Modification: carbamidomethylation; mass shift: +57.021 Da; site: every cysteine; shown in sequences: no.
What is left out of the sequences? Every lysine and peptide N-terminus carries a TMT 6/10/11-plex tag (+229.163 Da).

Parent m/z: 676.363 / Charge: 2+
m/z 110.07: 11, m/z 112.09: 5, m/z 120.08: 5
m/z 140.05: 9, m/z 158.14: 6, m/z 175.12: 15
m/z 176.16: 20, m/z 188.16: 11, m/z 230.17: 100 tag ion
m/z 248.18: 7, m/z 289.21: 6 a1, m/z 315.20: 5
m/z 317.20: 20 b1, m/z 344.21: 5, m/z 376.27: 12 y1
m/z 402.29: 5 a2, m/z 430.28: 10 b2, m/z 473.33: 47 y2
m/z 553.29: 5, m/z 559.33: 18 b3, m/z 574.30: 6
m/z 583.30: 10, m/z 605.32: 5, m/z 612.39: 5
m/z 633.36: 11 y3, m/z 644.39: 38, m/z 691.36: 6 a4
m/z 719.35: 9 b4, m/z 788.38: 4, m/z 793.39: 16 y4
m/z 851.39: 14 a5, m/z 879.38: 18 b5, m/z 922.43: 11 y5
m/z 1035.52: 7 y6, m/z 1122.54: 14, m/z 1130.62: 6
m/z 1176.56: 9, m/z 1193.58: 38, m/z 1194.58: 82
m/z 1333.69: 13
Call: SLECCPK
Chance of being right: 0.90
Competing matches: -
Formula: C51[13C]8H100N12[15N]2O17S2
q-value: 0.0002
Source protein: Uncharacterized protein (NEMVEDRAFT_v1g198466, A7RKL1)

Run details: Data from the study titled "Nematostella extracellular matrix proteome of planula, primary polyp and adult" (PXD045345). In terms of species, the sample is from Nematostella vectensis. Sample details: material: decellularized mesoglea (extracellular matrix). Protease: trypsin. Which instrument? Q Exactive.